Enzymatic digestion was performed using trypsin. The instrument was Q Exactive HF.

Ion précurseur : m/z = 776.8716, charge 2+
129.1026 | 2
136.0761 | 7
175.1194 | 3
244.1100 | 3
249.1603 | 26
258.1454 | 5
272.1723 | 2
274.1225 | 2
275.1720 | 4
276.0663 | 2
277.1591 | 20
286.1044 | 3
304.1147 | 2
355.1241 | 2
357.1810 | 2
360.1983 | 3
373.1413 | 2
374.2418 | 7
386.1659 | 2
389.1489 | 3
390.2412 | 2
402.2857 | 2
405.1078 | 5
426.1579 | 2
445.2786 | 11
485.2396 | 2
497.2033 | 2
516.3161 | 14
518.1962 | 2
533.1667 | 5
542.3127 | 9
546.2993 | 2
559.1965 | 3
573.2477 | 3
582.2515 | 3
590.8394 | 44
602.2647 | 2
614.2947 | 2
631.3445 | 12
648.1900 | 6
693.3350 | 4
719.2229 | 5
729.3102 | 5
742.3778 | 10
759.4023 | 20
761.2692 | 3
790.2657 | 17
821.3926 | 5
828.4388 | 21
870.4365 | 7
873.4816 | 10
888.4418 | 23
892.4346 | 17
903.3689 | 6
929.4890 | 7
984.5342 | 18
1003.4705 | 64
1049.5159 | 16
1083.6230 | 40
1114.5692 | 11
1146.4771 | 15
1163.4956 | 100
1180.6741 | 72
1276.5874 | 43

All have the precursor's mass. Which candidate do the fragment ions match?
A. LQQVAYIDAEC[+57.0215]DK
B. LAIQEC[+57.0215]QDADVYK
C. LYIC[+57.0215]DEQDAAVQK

The answer is C. Totals of matched b and y ions: 0 for A, 0 for B and 13 for C.

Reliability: 99%
Peak assignments: 275.17 (y2+ +QK); 374.24 (y3+ +V); 445.28 (y4+ +A); 516.32 (y5+ +A); 631.34 (y6+ +D); 759.40 (y7+ +Q); 888.44 (y8+ +E); 1003.47 (y9+ +D); 1163.50 (y10+ +C[+57.0215]); 582.25 (y10++); 1276.59 (y11+ +I); 277.16 (b2+ +LY); 390.24 (b3+ +I); 129.10 (y1-H2O+); 258.15 (y2-NH3+); 742.38 (y7-NH3+); 870.44 (y8-H2O+); 1146.48 (y10-NH3+); 573.25 (y10-H2O++); 249.16 (a2+); 274.12 (int IC[+57.0215]); 276.07 (int C[+57.0215]D); 357.18 (int DAAV); 386.17 (int QDAA); 389.15 (int IC[+57.0215]D); 405.11 (int C[+57.0215]DE); 518.20 (int IC[+57.0215]DE); 533.17 (int C[+57.0215]DEQ); 136.08 (imm(Y))
Another precursor seems to contribute: GWEEGVAQM[+15.9949]SVGQR [z=2] - 175.12 (y1+); 244.11 (b2+); 360.20 (y3+); 546.30 (y5+); 693.34 (y6+); 821.39 (y7+); 892.43 (y8+)